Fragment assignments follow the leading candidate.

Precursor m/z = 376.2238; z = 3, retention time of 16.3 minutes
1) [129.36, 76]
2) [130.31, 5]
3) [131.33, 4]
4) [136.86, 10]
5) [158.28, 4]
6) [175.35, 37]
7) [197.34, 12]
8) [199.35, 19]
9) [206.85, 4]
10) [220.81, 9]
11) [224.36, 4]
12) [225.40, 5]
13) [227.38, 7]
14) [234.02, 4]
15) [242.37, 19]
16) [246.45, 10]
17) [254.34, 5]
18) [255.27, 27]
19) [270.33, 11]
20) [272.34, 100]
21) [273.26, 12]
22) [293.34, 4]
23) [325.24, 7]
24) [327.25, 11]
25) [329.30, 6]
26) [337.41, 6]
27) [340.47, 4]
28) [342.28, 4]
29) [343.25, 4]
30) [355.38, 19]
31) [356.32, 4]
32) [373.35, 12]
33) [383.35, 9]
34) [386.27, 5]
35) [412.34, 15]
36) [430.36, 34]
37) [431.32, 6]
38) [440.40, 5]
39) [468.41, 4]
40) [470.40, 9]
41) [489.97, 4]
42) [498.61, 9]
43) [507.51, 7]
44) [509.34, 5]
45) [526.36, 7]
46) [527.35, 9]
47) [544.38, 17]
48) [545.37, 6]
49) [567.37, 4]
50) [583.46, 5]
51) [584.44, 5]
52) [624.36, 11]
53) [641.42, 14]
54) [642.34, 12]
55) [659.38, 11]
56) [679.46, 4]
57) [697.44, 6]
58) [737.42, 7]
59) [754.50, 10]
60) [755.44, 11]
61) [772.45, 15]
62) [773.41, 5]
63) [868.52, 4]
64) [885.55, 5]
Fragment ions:
175.35,y1
272.34,y2
136.86,y2++
373.35,y3
430.36,y4
544.38,y5
659.38,y6
772.45,y7
885.55,y8
507.51,y9++
242.37,b2
355.38,b3
583.46,b5
697.44,b6
254.34,y2-H2O
255.27,y2-NH3
412.34,y4-H2O
526.36,y5-H2O
527.35,y5-NH3
641.42,y6-H2O
755.44,y7-NH3
868.52,y8-NH3
498.61,y9-H2O++
224.36,b2-H2O
337.41,b3-H2O
754.50,b7 or y7-H2O
431.32,y4 isotope
545.37,y5 isotope
773.41,y7 isotope
Sequences that fit:
1. IKIIDNGTPR, high, 99%
Mods: none | Molecular formula: C49H87N15O15 | Monoisotopic mass: 1125.6506 Da | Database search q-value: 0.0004 | Species: Ruminiclostridium cellulolyticum

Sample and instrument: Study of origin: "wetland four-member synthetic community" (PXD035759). Experimental condition: organism: Ruminiclostridium cellulolyticum + Desulfovibrio vulgaris + Methanospirillum hungatei + Methanosaeta concilii; strain: H10 + Hildenborough + JF-1 + GP6; material: cells (quad-culture cell pellet); medium: modified VM medium with 10 g/L cellulose. Digestion protease: trypsin. Fragmentation by HCD; spectra measured on LTQ Orbitrap Elite. Fragment tolerance: 0.5 m/z.